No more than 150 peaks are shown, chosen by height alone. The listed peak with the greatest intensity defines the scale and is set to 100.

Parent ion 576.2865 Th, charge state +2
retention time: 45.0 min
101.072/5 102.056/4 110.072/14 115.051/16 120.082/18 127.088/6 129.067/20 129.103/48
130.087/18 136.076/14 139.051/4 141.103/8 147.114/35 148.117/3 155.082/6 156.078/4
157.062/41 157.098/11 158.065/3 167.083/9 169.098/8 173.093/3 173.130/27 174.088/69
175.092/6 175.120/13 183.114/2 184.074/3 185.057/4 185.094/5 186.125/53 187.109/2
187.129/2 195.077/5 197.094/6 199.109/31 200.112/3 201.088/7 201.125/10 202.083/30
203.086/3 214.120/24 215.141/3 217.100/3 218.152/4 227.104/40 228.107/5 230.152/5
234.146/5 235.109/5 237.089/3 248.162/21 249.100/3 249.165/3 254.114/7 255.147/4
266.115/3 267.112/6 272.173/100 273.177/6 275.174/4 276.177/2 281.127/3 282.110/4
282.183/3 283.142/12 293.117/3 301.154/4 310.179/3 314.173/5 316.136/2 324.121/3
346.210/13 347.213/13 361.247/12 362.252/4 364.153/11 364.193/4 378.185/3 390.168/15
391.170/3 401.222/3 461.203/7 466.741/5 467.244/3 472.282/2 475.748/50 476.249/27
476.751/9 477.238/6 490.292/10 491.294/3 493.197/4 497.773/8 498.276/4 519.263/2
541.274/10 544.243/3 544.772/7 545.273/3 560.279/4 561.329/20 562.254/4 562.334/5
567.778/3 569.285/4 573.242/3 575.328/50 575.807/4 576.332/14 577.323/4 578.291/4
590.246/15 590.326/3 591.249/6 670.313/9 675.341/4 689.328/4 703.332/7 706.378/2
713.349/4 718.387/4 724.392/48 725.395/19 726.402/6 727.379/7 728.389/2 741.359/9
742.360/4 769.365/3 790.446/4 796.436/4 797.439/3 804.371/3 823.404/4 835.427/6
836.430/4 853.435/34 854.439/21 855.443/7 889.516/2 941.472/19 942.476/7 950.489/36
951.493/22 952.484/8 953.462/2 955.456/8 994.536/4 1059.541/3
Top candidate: NSPEYAELTK (0.99)
Mods: none | Molecular formula: C50H78N12O19 | Mass error: +6.8 ppm | Cleavages seen: 9 of 9 | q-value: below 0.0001 | Order not fixed by the main ion series: none
Marked peaks: 102.06 imm E; 129.10 y1-18; 130.09 y1-17; 136.08 imm Y; 147.11 y1; 148.12 y1 iso1; 174.09 a2; 175.09 a2 iso1; 184.07 b2-18; 185.06 b2-17; 202.08 b2; 203.09 b2 iso1; 230.15 y2-18; 248.16 y2; 249.17 y2 iso1; 281.13 b3-18; 282.11 b3-17; 314.17 internal AEL; 361.25 y3; 362.25 y3 iso1; 364.15 internal EYA; 390.17 internal PEY; 391.17 internal PEY iso1; 461.20 internal PEYA; 466.74 y8-18^2; 467.24 y8-18^2 iso1; 472.28 y4-18; 475.75 y8^2; 476.25 y8^2 iso1; 476.75 y8^2 iso2; 477.24 internal YAEL; 490.29 y4; 491.29 y4 iso1; 493.20 internal EYAE; 519.26 y9^2; 561.33 y5; 562.33 y5 iso1; 567.78 p-17^2; 590.25 internal PEYAE; 591.25 internal PEYAE iso1; 703.33 internal PEYAEL; 706.38 y6-18; 724.39 y6; 725.40 y6 iso1; 726.40 y6 iso2; 835.43 y7-18; 836.43 y7-18 iso1; 853.44 y7; 854.44 y7 iso1; 855.44 y7 iso2; 950.49 y8; 951.49 y8 iso1

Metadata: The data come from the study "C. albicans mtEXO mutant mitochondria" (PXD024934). Taxonomy: Candida albicans. Sample details: material: isolated mitochondria; extract: FASP trypsin digest. Enzyme: trypsin. Spectra were recorded on LTQ Orbitrap Elite using HCD fragmentation.